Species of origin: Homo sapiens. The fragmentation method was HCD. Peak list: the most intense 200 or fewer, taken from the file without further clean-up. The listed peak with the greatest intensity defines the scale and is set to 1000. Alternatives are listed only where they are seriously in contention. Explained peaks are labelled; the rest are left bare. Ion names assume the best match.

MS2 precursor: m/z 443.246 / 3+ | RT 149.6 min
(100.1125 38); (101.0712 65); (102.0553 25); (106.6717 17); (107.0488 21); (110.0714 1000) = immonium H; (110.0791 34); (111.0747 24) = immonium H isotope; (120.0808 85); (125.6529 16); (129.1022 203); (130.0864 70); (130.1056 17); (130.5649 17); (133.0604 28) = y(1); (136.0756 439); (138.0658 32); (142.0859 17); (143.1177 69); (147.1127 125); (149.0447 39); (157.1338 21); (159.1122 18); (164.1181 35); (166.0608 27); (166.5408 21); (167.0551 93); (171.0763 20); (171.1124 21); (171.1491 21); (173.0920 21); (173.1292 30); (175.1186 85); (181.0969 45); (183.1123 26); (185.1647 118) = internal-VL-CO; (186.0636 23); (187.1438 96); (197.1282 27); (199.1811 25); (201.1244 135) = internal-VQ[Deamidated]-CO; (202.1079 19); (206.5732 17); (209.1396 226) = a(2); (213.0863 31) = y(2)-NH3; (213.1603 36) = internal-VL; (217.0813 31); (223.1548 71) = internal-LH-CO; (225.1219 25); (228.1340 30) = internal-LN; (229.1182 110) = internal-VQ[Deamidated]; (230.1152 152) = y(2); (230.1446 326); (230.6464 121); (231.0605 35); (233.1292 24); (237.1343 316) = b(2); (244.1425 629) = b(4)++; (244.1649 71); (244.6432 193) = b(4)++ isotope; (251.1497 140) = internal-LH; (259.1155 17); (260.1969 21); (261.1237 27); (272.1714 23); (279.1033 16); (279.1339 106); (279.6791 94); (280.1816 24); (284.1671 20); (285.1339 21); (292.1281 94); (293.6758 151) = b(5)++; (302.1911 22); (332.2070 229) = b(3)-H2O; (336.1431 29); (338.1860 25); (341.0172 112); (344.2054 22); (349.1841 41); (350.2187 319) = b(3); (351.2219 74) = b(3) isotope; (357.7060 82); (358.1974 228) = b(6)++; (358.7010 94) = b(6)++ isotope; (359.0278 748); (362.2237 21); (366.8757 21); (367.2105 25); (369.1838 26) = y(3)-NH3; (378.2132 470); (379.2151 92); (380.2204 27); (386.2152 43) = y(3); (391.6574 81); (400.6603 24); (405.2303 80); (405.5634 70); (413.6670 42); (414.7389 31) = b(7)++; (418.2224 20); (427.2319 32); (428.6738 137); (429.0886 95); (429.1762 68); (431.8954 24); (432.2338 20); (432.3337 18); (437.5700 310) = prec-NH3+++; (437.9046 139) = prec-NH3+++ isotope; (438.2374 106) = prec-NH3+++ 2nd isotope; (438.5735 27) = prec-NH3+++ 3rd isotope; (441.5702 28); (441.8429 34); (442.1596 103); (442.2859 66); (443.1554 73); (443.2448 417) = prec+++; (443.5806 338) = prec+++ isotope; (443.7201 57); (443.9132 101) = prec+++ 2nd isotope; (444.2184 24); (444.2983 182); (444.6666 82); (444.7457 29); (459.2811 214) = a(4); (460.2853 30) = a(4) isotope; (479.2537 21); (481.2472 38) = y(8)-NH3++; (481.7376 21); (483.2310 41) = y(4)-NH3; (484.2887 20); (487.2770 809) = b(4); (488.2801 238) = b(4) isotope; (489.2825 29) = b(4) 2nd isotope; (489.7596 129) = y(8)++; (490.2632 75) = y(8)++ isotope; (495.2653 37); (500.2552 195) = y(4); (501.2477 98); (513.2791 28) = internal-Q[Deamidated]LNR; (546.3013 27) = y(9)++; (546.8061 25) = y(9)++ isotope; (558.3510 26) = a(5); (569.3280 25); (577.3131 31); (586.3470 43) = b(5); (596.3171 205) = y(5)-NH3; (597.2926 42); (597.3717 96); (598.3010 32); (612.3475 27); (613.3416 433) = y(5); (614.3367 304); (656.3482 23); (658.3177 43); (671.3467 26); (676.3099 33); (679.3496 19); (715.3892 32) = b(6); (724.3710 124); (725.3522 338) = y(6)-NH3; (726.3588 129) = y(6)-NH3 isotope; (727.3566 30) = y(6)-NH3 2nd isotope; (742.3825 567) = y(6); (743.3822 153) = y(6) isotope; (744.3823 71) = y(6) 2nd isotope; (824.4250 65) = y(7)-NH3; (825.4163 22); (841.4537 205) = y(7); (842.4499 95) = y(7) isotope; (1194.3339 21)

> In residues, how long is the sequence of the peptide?
Length: 11 residues.

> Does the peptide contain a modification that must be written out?
Yes, the peptide has deamidation on Q6.

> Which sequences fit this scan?
HVLHVQ[Deamidated]LNRPN (prob. 0.99)

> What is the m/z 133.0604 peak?
That's y(1) at m/z 133.0604, in other words the last residue (N), charge 1+.

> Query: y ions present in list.
y1, y2, y3, y4, y5, y6, y7, y8 and y9.

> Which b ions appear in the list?
b2, b3, b4, b5, b6 and b7.